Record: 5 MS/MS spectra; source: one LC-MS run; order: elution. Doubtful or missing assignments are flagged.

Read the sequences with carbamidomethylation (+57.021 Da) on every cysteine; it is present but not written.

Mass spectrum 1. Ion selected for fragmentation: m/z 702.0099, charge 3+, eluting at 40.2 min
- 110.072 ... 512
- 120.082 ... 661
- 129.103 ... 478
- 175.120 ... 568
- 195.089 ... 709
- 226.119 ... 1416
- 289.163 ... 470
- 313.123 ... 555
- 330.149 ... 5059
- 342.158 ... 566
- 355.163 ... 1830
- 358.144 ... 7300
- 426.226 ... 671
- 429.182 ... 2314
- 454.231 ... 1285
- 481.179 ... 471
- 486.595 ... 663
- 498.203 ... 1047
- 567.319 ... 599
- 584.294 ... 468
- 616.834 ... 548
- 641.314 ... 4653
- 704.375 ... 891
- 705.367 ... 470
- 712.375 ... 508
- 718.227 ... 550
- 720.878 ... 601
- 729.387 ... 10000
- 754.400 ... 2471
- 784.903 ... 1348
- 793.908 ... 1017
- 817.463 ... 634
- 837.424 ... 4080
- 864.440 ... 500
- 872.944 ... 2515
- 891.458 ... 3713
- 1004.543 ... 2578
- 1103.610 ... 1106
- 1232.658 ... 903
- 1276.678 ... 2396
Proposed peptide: MN[Deamidated]LASEPQEVLHIGSAHNR
Posterior probability: 85%
Could also be: something else 15%
Modified residues: deamidation on N2
Mass error: -4.2 ppm
Share of listed intensity explained: 64%
Species: Homo sapiens
Precursor neutral mass: 2103.008 Da
Order taken from the database: M1-L3, P7-Q8, S15-A16
Matched peaks:
- 110.072 ... 512 = imm H
- 120.082 ... 661 = n/a
- 129.103 ... 478 = n/a
- 175.120 ... 568 = y1
- 195.089 ... 709 = n/a
- 226.119 ... 1416 = int(PQ)
- 289.163 ... 470 = y2
- 313.123 ... 555 = n/a
- 330.149 ... 5059 = n/a
- 342.158 ... 566 = n/a
- 355.163 ... 1830 = int(EPQ)
- 358.144 ... 7300 = n/a
- 426.226 ... 671 = y3
- 429.182 ... 2314 = n/a
- 454.231 ... 1285 = int(PQEV)
- 481.179 ... 471 = n/a
- 486.595 ... 663 = n/a
- 498.203 ... 1047 = n/a
- 567.319 ... 599 = int(PQEVL)
- 584.294 ... 468 = y5
- 616.834 ... 548 = y11 2+
- 641.314 ... 4653 = y6
- 704.375 ... 891 = int(PQEVLH)
- 705.367 ... 470 = n/a
- 712.375 ... 508 = n/a
- 718.227 ... 550 = n/a
- 720.878 ... 601 = y13-NH3 2+
- 729.387 ... 10000 = y13 2+
- 754.400 ... 2471 = y7
- 784.903 ... 1348 = y14-H2O 2+
- 793.908 ... 1017 = y14 2+
- 817.463 ... 634 = n/a
- 837.424 ... 4080 = y15 2+
- 864.440 ... 500 = n/a
- 872.944 ... 2515 = y16 2+
- 891.458 ... 3713 = y8
- 1004.543 ... 2578 = y9
- 1103.610 ... 1106 = y10
- 1232.658 ... 903 = y11
- 1276.678 ... 2396 = n/a

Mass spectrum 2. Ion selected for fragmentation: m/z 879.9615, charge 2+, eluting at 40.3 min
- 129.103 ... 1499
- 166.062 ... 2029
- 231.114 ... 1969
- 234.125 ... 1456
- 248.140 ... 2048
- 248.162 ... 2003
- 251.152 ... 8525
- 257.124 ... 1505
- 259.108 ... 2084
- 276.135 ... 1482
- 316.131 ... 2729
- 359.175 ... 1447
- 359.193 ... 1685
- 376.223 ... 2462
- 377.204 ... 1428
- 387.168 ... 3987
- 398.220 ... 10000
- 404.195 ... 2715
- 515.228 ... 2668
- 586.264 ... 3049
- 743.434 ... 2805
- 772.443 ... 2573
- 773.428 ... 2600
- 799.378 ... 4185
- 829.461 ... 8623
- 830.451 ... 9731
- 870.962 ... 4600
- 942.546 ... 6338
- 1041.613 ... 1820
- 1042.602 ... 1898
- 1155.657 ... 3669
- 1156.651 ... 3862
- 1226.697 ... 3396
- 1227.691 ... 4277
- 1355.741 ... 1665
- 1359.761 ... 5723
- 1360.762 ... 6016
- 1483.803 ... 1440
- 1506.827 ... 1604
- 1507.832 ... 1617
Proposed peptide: QFGAQ[Deamidated]ANVIGPWIQTK
Posterior probability: 55%
Could also be: QFGAQAN[Deamidated]VIGPWIQTK 40%
The peaks do not settle the modification site.
Species: Homo sapiens
Precursor neutral mass: 1757.908 Da
Matched peaks (best match):
- 129.103 ... 1499 = y1-H2O
- 166.062 ... 2029 = n/a
- 231.114 ... 1969 = n/a
- 234.125 ... 1456 = n/a
- 248.140 ... 2048 = a2
- 248.162 ... 2003 = y2
- 251.152 ... 8525 = n/a
- 257.124 ... 1505 = n/a
- 259.108 ... 2084 = b2-NH3
- 276.135 ... 1482 = b2
- 316.131 ... 2729 = b3-NH3
- 359.175 ... 1447 = n/a
- 359.193 ... 1685 = y3-NH3
- 376.223 ... 2462 = y3
- 377.204 ... 1428 = n/a
- 387.168 ... 3987 = b4-NH3
- 398.220 ... 10000 = n/a
- 404.195 ... 2715 = b4
- 515.228 ... 2668 = b5-H2O
- 586.264 ... 3049 = b6-H2O
- 743.434 ... 2805 = n/a
- 772.443 ... 2573 = y6
- 773.428 ... 2600 = n/a
- 799.378 ... 4185 = b8-H2O
- 829.461 ... 8623 = y7
- 830.451 ... 9731 = n/a
- 870.962 ... 4600 = parent-H2O 2+
- 942.546 ... 6338 = y8
- 1041.613 ... 1820 = y9
- 1042.602 ... 1898 = n/a
- 1155.657 ... 3669 = y10
- 1156.651 ... 3862 = y10 isotope
- 1226.697 ... 3396 = y11
- 1227.691 ... 4277 = y11 isotope
- 1355.741 ... 1665 = y12
- 1359.761 ... 5723 = n/a
- 1360.762 ... 6016 = n/a
- 1483.803 ... 1440 = y14
- 1506.827 ... 1604 = n/a
- 1507.832 ... 1617 = n/a

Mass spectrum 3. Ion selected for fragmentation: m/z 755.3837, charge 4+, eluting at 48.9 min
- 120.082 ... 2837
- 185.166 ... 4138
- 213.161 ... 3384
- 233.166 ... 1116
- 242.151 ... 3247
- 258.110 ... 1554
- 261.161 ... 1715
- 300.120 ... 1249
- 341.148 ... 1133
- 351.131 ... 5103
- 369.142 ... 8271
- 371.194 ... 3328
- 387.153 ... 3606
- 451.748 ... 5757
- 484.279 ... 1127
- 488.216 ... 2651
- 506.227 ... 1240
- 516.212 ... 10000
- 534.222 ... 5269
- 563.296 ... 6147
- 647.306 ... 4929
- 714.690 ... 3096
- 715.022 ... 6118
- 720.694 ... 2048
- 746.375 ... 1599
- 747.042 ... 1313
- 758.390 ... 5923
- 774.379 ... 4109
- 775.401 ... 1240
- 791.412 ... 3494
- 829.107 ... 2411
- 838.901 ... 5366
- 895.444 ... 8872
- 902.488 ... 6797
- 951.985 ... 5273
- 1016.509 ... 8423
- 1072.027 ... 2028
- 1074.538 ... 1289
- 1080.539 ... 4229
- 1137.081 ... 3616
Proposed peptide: [Gln->pyro-Glu]-QSTSFLVLQEILESEEKGDPNKPSGFR
Posterior probability: 99%
Could also be: n/a
Modified residues: cyclisation to pyroglutamate on the N-terminus
Mass error: +2.5 ppm
Share of listed intensity explained: 87%
Species: Homo sapiens
Precursor neutral mass: 3017.506 Da
Order taken from the database: Q1-T3, S14-K17, G18-D19, P20-K22, P23-R27
Matched peaks:
- 120.082 ... 2837 = imm F
- 185.166 ... 4138 = int(LV-CO)
- 213.161 ... 3384 = int(LV)
- 233.166 ... 1116 = int(FL-CO)
- 242.151 ... 3247 = int(LQ)
- 258.110 ... 1554 = int(QE)
- 261.161 ... 1715 = int(FL)
- 300.120 ... 1249 = b3
- 341.148 ... 1133 = n/a
- 351.131 ... 5103 = n/a
- 369.142 ... 8271 = b4-H2O
- 371.194 ... 3328 = int(LQE)
- 387.153 ... 3606 = b4
- 451.748 ... 5757 = y8 2+
- 484.279 ... 1127 = int(LQEI)
- 488.216 ... 2651 = n/a
- 506.227 ... 1240 = a5
- 516.212 ... 10000 = b5-H2O
- 534.222 ... 5269 = b5
- 563.296 ... 6147 = y5
- 647.306 ... 4929 = b6
- 714.690 ... 3096 = n/a
- 715.022 ... 6118 = n/a
- 720.694 ... 2048 = y19 3+
- 746.375 ... 1599 = b7
- 747.042 ... 1313 = n/a
- 758.390 ... 5923 = y20 3+
- 774.379 ... 4109 = y14 2+
- 775.401 ... 1240 = n/a
- 791.412 ... 3494 = y21 3+
- 829.107 ... 2411 = y22 3+
- 838.901 ... 5366 = y15 2+
- 895.444 ... 8872 = y16 2+
- 902.488 ... 6797 = y8
- 951.985 ... 5273 = y17 2+
- 1016.509 ... 8423 = y18 2+
- 1072.027 ... 2028 = y19-NH3 2+
- 1074.538 ... 1289 = y10
- 1080.539 ... 4229 = y19 2+
- 1137.081 ... 3616 = y20 2+

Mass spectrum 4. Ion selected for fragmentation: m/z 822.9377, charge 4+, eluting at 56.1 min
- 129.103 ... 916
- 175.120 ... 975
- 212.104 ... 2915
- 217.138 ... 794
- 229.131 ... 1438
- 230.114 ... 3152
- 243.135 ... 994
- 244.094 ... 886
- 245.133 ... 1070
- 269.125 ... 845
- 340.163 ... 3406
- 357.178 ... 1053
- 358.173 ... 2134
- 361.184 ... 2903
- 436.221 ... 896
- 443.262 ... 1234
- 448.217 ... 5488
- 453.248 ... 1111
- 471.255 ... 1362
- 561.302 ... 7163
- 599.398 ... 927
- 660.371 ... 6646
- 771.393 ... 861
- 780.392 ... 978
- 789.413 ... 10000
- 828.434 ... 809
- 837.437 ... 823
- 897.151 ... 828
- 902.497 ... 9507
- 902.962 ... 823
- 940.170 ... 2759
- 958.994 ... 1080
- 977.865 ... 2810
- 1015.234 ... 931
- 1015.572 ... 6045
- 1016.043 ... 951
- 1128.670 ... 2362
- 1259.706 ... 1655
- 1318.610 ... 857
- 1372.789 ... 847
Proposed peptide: AGTQIENIEEDFRDGLKLMLLLEVISGER
Posterior probability: 98%
Could also be: n/a
Modified residues: none
Mass error: +4.4 ppm
Share of listed intensity explained: 79%
Species: Homo sapiens
Precursor neutral mass: 3287.722 Da
Order taken from the database: A1-T3, N7-K17, G27-E28
Matched peaks:
- 129.103 ... 916 = n/a
- 175.120 ... 975 = y1
- 212.104 ... 2915 = b3-H2O
- 217.138 ... 794 = int(LM-CO)
- 229.131 ... 1438 = n/a
- 230.114 ... 3152 = b3
- 243.135 ... 994 = int(IE)
- 244.094 ... 886 = int(EN)
- 245.133 ... 1070 = int(LM)
- 269.125 ... 845 = n/a
- 340.163 ... 3406 = b4-H2O
- 357.178 ... 1053 = int(IEN)
- 358.173 ... 2134 = b4
- 361.184 ... 2903 = y3
- 436.221 ... 896 = n/a
- 443.262 ... 1234 = a5
- 448.217 ... 5488 = y4
- 453.248 ... 1111 = b5-H2O
- 471.255 ... 1362 = b5
- 561.302 ... 7163 = y5
- 599.398 ... 927 = n/a
- 660.371 ... 6646 = y6
- 771.393 ... 861 = n/a
- 780.392 ... 978 = n/a
- 789.413 ... 10000 = y7
- 828.434 ... 809 = n/a
- 837.437 ... 823 = n/a
- 897.151 ... 828 = y23 3+
- 902.497 ... 9507 = y8
- 902.962 ... 823 = n/a
- 940.170 ... 2759 = y24 3+
- 958.994 ... 1080 = n/a
- 977.865 ... 2810 = y25 3+
- 1015.234 ... 931 = n/a
- 1015.572 ... 6045 = n/a
- 1016.043 ... 951 = n/a
- 1128.670 ... 2362 = y10
- 1259.706 ... 1655 = y11
- 1318.610 ... 857 = n/a
- 1372.789 ... 847 = y12

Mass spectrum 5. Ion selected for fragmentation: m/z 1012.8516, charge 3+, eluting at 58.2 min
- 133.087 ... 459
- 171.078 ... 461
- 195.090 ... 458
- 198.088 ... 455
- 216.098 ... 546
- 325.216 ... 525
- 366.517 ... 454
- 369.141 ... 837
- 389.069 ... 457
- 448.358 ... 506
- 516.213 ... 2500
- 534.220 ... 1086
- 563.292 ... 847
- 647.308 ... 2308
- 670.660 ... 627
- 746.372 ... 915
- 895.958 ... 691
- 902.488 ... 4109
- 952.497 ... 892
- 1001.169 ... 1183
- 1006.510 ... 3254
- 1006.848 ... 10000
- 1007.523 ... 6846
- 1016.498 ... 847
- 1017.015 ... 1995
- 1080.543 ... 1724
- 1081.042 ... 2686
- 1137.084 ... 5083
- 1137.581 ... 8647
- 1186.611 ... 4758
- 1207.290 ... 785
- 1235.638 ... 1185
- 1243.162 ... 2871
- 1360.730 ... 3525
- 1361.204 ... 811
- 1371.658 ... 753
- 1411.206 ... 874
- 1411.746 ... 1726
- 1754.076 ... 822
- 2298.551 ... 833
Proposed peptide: QSTSFLVLQEILESEEKGDPNKPSGFR selected as M+1
Posterior probability: 90%
Could also be: n/a
Modified residues: none
Share of listed intensity explained: 62%
Species: Homo sapiens
Precursor neutral mass: 3035.533 Da (M+1 peak)
Order taken from the database: Q1-S2, T3-F5, E10-D19, P20-K22, P23-R27
Matched peaks:
- 133.087 ... 459 = n/a
- 171.078 ... 461 = n/a
- 195.090 ... 458 = n/a
- 198.088 ... 455 = b2-H2O
- 216.098 ... 546 = b2
- 325.216 ... 525 = n/a
- 366.517 ... 454 = n/a
- 369.141 ... 837 = n/a
- 389.069 ... 457 = n/a
- 448.358 ... 506 = n/a
- 516.213 ... 2500 = n/a
- 534.220 ... 1086 = b5-NH3
- 563.292 ... 847 = y5
- 647.308 ... 2308 = b6-NH3
- 670.660 ... 627 = n/a
- 746.372 ... 915 = b7-NH3
- 895.958 ... 691 = n/a
- 902.488 ... 4109 = y8
- 952.497 ... 892 = n/a
- 1001.169 ... 1183 = n/a
- 1006.510 ... 3254 = parent-H2O 3+
- 1006.848 ... 10000 = parent-NH3 3+
- 1007.523 ... 6846 = n/a
- 1016.498 ... 847 = y18 2+
- 1017.015 ... 1995 = n/a
- 1080.543 ... 1724 = y19 2+
- 1081.042 ... 2686 = y19 2+ isotope
- 1137.084 ... 5083 = y20 2+
- 1137.581 ... 8647 = y20 2+ isotope
- 1186.611 ... 4758 = y21 2+
- 1207.290 ... 785 = n/a
- 1235.638 ... 1185 = n/a
- 1243.162 ... 2871 = y22 2+
- 1360.730 ... 3525 = n/a
- 1361.204 ... 811 = n/a
- 1371.658 ... 753 = n/a
- 1411.206 ... 874 = n/a
- 1411.746 ... 1726 = n/a
- 1754.076 ... 822 = n/a
- 2298.551 ... 833 = n/a

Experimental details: The material is from Homo sapiens. The digest was prepared with trypsin. Fragmentation was done with HCD.